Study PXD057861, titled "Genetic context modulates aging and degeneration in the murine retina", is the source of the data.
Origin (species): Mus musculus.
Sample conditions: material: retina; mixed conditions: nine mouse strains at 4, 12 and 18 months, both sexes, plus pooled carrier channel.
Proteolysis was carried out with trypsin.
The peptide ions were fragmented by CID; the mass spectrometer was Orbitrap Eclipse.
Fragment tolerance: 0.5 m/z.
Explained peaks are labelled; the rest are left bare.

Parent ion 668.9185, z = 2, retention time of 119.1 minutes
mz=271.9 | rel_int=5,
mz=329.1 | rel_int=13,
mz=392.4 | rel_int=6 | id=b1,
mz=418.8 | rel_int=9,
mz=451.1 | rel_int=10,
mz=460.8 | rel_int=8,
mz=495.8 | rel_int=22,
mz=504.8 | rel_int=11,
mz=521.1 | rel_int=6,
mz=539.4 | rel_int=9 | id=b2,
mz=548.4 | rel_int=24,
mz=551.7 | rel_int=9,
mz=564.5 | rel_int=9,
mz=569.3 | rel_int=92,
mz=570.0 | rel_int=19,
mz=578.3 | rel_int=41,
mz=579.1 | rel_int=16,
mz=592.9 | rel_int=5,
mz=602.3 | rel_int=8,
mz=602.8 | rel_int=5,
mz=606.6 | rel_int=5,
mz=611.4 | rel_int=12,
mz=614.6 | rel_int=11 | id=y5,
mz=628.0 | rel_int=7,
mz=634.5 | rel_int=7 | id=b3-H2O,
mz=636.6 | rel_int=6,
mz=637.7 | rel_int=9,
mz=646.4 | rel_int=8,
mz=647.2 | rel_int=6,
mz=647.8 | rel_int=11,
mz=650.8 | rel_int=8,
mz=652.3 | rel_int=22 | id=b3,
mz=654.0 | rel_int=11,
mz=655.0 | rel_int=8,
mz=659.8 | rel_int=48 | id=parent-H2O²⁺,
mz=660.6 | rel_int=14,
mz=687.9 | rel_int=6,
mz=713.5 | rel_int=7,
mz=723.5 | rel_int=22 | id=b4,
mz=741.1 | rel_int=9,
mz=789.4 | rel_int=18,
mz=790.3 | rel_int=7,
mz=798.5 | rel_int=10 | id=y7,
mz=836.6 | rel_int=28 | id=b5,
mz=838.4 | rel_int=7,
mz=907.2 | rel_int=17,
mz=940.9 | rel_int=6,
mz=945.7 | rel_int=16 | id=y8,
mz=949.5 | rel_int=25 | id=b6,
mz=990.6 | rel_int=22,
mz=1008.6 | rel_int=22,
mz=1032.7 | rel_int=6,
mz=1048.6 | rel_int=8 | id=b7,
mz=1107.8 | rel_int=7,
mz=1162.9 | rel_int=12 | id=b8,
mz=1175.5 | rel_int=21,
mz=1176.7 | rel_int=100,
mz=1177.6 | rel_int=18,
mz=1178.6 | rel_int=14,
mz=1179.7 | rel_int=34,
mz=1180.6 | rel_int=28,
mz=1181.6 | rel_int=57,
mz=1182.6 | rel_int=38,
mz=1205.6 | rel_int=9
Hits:
1) (tmtpro)-SFLALLVNR | very strong
Molecular formula: C56[13C]7H106N14[15N]2O15
Monoisotopic mass: 1335.8199 Da
Mass error: +1.9 ppm
Intensity explained: 20%
Protein match: Ectopic P granules protein 5 homolog (Epg5, Q80TA9)
Protein positions: 2552-2560
Residues whose order the peaks leave open: none